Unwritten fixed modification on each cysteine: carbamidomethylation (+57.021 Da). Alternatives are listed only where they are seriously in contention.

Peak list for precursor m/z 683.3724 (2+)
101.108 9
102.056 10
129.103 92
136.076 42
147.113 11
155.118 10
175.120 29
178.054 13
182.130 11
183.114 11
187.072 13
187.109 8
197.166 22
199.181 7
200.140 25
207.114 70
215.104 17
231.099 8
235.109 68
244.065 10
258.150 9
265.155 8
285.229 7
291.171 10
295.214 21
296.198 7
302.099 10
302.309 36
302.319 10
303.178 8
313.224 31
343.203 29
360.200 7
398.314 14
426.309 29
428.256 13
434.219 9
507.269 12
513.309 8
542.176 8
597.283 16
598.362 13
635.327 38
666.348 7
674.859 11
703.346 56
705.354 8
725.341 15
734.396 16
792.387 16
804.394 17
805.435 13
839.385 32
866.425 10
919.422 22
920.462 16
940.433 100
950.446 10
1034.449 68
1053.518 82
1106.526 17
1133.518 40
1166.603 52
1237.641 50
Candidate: KAILTNQYMQR
Assignment confidence: 99%
Share of listed intensity explained: 41%
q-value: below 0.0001
Protein match: Polyadenylate-binding protein (PABPC1L, E1BNB4)
Interpreted peaks: 101.108 a1; 136.076 Y immonium; 175.120 y1; 182.130 b2-H2O; 183.114 b2-NH3; 200.140 b2; 285.229 a3; 295.214 b3-H2O; 296.198 b3-NH3; 303.178 y2; 313.224 b3; 398.314 a4; 426.309 b4; 434.219 y3; 597.283 y4; 674.859 precursor-NH3^2; 725.341 y5; 839.385 y6; 940.433 y7; 1053.518 y8; 1166.603 y9; 1237.641 y10

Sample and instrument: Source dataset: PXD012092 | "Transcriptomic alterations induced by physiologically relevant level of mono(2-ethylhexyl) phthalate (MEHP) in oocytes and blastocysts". Species: Bos taurus. Sample conditions: material: in vitro matured oocytes (pool of 200). The sample was digested using trypsin. These spectra were measured on Q Exactive.